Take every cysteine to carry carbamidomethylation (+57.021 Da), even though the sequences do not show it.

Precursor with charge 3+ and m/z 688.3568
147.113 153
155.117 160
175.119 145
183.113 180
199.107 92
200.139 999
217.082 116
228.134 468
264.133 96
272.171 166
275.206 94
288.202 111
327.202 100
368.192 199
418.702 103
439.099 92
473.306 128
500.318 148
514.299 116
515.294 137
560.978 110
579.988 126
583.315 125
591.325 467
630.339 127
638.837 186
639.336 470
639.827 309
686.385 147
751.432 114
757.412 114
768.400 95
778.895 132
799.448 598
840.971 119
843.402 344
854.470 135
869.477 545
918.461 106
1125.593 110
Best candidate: NLGT(ph)PTSSTPRPSITPTKK [90%]
PTMs: phosphorylation on T4 | Chemical formula: C85H148N25O32P | Calculated mass: 2062.0460 Da | Explained intensity: 47% | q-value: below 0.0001 | Precursor neutral mass: 2062.049 Da | Residues whose order the peaks leave open: N1-L2, G3-T4, P5-T15, P16-T17
Fragment assignments:
| m/z | ion |
|---|---|
| 147.113 | y1 |
| 199.107 | int PT |
| 200.139 | a2 |
| 228.134 | b2 |
| 275.206 | y2 |
| 327.202 | int PTK |
| 368.192 | b4-98 |
| 473.306 | y4 |
| 639.827 | b13-98^2 |
| 799.448 | y15^2 |
| 840.971 | y16-98^2 |
| 869.477 | y17-98^2 |
| 918.461 | y17^2 |

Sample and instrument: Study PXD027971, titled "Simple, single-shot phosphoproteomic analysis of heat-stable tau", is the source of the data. The study's record names Macaca mulatta and Rattus norvegicus. Experimental condition: material: dorsolateral prefrontal cortex; time: 25.3 years of age; age group: aged; extract: heat-stable fraction, TiO2 phosphopeptide enrichment. Digestion: trypsin. The experiment used Q Exactive as its mass spectrometer.